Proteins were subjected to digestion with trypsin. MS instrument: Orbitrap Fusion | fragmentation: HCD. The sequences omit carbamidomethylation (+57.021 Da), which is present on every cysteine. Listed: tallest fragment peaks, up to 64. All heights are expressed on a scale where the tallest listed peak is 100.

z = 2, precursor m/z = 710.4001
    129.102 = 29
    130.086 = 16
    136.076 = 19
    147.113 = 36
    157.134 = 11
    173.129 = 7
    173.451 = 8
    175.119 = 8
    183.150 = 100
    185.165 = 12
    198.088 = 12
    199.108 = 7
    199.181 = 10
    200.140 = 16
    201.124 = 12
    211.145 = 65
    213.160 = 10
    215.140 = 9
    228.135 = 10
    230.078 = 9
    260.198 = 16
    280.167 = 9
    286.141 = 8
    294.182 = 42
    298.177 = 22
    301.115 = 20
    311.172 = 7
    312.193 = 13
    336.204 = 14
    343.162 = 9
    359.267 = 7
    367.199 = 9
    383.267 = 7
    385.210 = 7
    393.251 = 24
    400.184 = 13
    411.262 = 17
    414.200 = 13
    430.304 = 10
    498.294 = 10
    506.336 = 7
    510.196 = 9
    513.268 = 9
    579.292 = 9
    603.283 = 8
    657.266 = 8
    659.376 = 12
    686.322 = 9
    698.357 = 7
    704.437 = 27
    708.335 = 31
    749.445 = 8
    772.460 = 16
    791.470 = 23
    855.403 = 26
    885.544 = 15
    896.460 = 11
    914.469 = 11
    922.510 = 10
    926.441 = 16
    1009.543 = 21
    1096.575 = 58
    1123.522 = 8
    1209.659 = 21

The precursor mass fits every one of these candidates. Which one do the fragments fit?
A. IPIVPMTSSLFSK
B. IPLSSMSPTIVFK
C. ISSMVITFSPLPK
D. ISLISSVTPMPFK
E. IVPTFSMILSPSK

B, i.e. IPLSSMSPTIVFK. Matches among the b and y ions: 5 for A, 14 for B, 2 for C, 3 for D and 4 for E.

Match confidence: 99%
Peak assignments: 183.15 a2, 211.15 b2, 1096.58 y10, 294.18 y2, 147.11 y1, 129.10 y1-H2O, 704.44 y6, 393.25 y3, 791.47 y7, 298.18 internal PLS, 1209.66 y11, 1009.54 y9, 411.26 b4, 130.09 y1-NH3, 312.19 internal PTI, 201.12 internal LS, 185.17 internal IV-CO, 896.46 b9-H2O, 914.47 b9, 922.51 y8, 498.29 b5, 213.16 internal IV, 215.14 internal TI, 280.17 internal PLS-H2O, 286.14 internal SPT, 603.28 internal PLSSMS, 173.13 internal LS-CO, 199.11 internal PT, 506.34 y4, 383.27 a4, 698.36 b7-H2O, 385.21 internal PLSS